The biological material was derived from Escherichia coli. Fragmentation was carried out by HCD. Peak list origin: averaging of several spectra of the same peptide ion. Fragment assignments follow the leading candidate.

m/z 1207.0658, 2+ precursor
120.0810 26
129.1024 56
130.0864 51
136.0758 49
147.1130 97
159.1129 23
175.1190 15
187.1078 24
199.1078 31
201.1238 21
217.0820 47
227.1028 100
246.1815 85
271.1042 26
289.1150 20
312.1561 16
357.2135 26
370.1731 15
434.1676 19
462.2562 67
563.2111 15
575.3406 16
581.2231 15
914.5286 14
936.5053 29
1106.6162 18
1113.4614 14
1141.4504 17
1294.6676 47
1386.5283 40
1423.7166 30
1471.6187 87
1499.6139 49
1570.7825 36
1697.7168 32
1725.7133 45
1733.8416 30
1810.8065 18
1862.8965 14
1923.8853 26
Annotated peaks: 147.1130 = y1+ | 246.1815 = y2+ | 462.2562 = y4+ | 575.3406 = y5+ | 914.5286 = y8+ | 1423.7166 = y13+ | 1570.7825 = y14+ | 1733.8416 = y15+ | 1862.8965 = y16+ | 187.1078 = b2+ | 1141.4504 = b10+ | 1386.5283 = b13+ | 1499.6139 = b14+ | 1725.7133 = b16+ | 129.1024 = y1-H2O+ | 130.0864 = y1-NH3+ | 357.2135 = y3-H2O+ | 370.1731 = b5-H2O+ | 159.1129 = a2+ | 1113.4614 = a10+ | 1471.6187 = a14+ | 1697.7168 = a16+ | 199.1078 = int. PE-CO | 201.1238 = int. IS | 217.0820 = int. SE | 227.1028 = int. PE | 289.1150 = int. SGGS | 120.0810 = immonium F | 136.0758 = immonium Y
ID: VSGGSYEYFEGMGLPELISEVK plus a sodium ion in place of a proton (+21.982 Da), site not determined
Confidence: confident
Runners-up: n/a
Organism: Escherichia coli